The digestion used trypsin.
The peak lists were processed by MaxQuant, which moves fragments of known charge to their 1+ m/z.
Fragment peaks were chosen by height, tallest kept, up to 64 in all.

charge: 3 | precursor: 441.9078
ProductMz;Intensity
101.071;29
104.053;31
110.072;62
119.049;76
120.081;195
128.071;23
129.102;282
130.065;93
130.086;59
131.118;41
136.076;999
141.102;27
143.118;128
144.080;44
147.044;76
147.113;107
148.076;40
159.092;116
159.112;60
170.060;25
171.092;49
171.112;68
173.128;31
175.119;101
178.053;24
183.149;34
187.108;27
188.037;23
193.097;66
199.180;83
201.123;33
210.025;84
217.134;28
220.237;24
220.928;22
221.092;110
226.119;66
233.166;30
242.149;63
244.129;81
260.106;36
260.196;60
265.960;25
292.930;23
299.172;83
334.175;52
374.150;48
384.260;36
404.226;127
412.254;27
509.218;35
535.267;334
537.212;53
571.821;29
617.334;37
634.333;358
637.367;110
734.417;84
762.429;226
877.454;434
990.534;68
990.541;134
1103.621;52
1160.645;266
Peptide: YGLIDKVMTQR (0.99)
Formula: C58H98N16O17S
Theoretical neutral mass: 1322.7017 Da
Precursor mass error: -0.1 ppm
Intensity explained: 58%
Cleavages seen: 9 of 10
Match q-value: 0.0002
Peaks accounted for:
- 101.07: imm. Q
- 104.05: imm. M
- 136.08: imm. Y
- 143.12: internal GL-28
- 171.11: internal GL
- 175.12: y1
- 193.10: a2
- 221.09: b2
- 244.13: internal DK
- 334.18: b3
- 404.23: y3
- 535.27: y4
- 571.82: y10-18^2
- 634.33: y5
- 762.43: y6
- 877.45: y7
- 990.54: y8
- 1103.62: y9
- 1160.65: y10